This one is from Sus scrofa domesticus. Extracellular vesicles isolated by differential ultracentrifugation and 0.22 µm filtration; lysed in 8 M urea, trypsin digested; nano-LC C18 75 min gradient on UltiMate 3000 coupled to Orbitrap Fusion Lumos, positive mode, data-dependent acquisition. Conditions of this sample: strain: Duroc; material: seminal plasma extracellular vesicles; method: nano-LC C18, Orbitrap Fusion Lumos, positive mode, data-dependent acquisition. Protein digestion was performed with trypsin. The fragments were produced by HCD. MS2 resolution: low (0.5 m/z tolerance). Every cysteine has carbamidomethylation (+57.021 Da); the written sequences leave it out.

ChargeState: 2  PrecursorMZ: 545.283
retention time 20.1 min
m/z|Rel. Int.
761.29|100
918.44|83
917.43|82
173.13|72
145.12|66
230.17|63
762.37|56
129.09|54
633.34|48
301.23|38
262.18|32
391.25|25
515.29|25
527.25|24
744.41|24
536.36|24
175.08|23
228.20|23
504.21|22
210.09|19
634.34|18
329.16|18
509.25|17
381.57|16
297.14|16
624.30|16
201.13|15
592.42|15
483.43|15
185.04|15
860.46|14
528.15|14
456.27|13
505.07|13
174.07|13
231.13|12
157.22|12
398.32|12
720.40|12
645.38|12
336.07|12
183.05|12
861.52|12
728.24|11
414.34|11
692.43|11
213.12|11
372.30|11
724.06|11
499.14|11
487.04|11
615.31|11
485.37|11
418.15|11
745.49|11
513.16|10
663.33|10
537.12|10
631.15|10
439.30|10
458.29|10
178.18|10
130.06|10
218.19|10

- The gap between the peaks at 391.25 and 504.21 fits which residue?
  Difference 112.96, in line with leucine or isoleucine (L/I) (residue mass 113.08).

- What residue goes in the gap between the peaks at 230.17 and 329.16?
  The spacing of 98.99 matches valine (V), whose residue mass is 99.07.

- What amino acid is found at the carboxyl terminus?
  Residue: arginine (R).

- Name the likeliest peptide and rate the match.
  TAGVQELESR
P(correct): 0.99
Not ruled out: none

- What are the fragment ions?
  {"175.08": "y1", "262.18": "y2", "391.25": "y3", "504.21": "y4", "633.34": "y5", "761.29": "y6", "860.46": "y7", "917.43": "y8", "173.13": "b2", "230.17": "b3", "329.16": "b4", "615.31": "y5-H2O", "439.30": "b5-H2O", "145.12": "a2", "301.23": "a4", "536.36": "prec-H2O(2+)", "634.34": "y5 isotope", "762.37": "y6 isotope"}

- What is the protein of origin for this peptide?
  Cation-transporting ATPase (A0A8D0MEZ4), residues 303 to 312 (not unique: other genes encoding it, 14).